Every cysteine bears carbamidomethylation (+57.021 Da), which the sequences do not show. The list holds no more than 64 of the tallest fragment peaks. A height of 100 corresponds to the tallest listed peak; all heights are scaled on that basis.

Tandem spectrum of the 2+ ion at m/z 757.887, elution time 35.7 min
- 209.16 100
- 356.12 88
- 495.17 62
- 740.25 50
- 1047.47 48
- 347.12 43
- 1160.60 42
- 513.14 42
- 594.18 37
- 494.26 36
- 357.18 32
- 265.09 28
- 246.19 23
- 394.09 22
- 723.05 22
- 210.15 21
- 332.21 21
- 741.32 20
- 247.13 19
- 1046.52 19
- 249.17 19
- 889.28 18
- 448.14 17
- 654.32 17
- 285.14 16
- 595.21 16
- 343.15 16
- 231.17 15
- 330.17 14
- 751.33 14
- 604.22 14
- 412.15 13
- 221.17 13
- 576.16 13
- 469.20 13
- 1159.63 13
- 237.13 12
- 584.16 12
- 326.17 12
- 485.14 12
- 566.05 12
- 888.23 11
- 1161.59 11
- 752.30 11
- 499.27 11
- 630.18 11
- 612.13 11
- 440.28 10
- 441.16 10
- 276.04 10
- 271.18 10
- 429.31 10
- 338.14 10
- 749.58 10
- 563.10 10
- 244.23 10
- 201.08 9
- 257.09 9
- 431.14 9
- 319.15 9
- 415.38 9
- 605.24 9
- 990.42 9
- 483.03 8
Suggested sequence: AHFLGTHFFNPAR
Probability correct: 0.99
PTMs: none
Elemental formula: C72H99N21O16
Intensity explained: 30%
Bonds covered: 8 of 12
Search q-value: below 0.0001
Protein match: Probable 3-hydroxyacyl-CoA dehydrogenase (fadN, O32178)
Precursor neutral mass: 1513.759 Da
Residues the ladder does not order: A1-H2, T6-H7, F9-N10, A12-R13
What each peak is:
246.19  y2
343.15  y3
604.22  y5
751.33  y6
495.17  y8^2
1046.52  y9
1159.63  y10
209.16  b2
356.12  b3
469.20  b4
326.17  y3-NH3
440.28  y4-NH3
338.14  b3-H2O

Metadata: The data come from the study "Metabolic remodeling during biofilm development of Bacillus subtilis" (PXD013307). The sample is from Bacillus subtilis subsp. subtilis NCIB 3610 = ATCC 6051 = DSM 10. Sample conditions: strain: NCIB 3610; material: pellicle biofilm cells; time: 32 h. The proteins were cleaved with trypsin. These are HCD spectra. MS2 resolution: low (0.5 m/z tolerance).